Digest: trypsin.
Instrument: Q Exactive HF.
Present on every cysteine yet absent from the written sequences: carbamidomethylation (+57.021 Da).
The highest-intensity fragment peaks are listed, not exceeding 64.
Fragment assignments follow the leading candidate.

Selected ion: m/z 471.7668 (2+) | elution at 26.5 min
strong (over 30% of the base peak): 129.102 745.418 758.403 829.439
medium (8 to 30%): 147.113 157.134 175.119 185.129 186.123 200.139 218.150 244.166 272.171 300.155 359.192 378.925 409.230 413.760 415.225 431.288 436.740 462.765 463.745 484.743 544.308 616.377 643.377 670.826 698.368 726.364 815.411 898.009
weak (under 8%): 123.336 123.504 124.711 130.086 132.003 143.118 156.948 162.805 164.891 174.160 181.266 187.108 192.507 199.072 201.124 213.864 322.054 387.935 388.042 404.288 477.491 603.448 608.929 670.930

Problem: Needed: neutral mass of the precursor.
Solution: Mass (neutral) 941.519 Da, computed as (m/z − 1.00728) × 2.

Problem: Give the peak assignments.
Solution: 147.113 = y1; 359.192 = y3; 544.308 = y5; 643.377 = y6; 758.403 = y7; 829.439 = y8; 415.225 = y8^2; 185.129 = b2; 300.155 = b3; 129.102 = y1-H2O; 130.086 = y1-NH3; 157.134 = a2; 462.765 = precursor-H2O^2

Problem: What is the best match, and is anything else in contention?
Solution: IADVGKPDK (confidence 99%)

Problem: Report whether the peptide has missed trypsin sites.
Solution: It has none.

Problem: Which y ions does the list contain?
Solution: y1, y3, y5, y6, y7 and y8.